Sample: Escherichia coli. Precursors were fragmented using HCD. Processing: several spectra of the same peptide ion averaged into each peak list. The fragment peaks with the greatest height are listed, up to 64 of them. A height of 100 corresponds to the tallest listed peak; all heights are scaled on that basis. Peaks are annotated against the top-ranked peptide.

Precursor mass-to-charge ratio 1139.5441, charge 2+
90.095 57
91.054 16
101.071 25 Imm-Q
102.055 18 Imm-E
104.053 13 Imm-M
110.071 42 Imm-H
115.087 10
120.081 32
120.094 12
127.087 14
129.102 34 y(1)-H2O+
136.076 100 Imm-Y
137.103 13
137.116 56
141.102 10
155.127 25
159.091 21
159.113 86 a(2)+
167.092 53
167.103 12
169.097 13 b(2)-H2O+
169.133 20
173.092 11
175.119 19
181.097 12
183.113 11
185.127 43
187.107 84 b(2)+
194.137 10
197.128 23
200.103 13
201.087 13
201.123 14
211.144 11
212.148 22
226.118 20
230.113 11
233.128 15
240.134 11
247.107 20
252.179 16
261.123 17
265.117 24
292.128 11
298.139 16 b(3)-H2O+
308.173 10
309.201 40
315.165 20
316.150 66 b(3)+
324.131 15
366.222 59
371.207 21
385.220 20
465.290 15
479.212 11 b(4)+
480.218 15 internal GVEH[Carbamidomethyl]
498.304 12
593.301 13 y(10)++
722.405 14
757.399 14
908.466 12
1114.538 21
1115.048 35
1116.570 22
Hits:
  SVEYM[Carbamidomethyl]AAQGVEH[Carbamidomethyl]LYEVGPGK, 30%
  SVEYM[Carbamidomethyl]AAQGVEHLYE[Carbamidomethyl]VGPGK, 10%
  SVEYM[Carbamidomethyl]AAQGVE[Carbamidomethyl]HLYEVGPGK, 5%
  SVEYMAAQGVEH[Carbamidomethyl]LYE[Carbamidomethyl]VGPGK, 5%
Same sequence; the site is what is uncertain.